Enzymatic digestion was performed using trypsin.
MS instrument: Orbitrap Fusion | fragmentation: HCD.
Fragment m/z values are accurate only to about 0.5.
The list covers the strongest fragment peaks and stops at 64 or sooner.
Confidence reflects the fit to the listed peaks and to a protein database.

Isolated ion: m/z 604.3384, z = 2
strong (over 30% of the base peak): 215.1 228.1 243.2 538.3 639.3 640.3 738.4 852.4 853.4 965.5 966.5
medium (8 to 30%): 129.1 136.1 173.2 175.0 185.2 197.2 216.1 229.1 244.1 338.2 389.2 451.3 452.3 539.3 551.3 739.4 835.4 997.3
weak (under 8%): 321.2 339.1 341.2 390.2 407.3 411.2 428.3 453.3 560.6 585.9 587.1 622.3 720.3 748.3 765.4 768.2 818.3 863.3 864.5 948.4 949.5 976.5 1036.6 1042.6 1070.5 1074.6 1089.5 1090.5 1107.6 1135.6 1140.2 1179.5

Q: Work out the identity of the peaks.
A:
  136.1 imm(Y)
  175.0 y(1)
  215.1 a(2)
  243.2 b(2)
  321.2 y(2)-NH3
  338.2 b(3)-H2O or y(2)
  451.3 y(3)
  538.3 y(4)
  539.3 y(4) isotope
  551.3 b(5)-H2O
  622.3 y(5)-NH3
  639.3 y(5)
  640.3 y(5) isotope
  720.3 y(6)-H2O
  738.4 y(6)
  835.4 y(7)-NH3
  852.4 y(7)
  853.4 y(7) isotope
  948.4 y(8)-NH3
  949.5 y(8)-NH3 isotope
  965.5 y(8)
  966.5 y(8) isotope

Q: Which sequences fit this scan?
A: EILNVTSLYR 99%

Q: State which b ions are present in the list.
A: b2.

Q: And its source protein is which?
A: Tumor susceptibility 101 L homeolog isoform X1 (tsg101.L, A0A8J1MW83), residues 24 to 33 (other genes whose proteins hold it: 2).

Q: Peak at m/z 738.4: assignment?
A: The peak at m/z 738.4 is y(6): the last 6 residues (VTSLYR), charge 1+.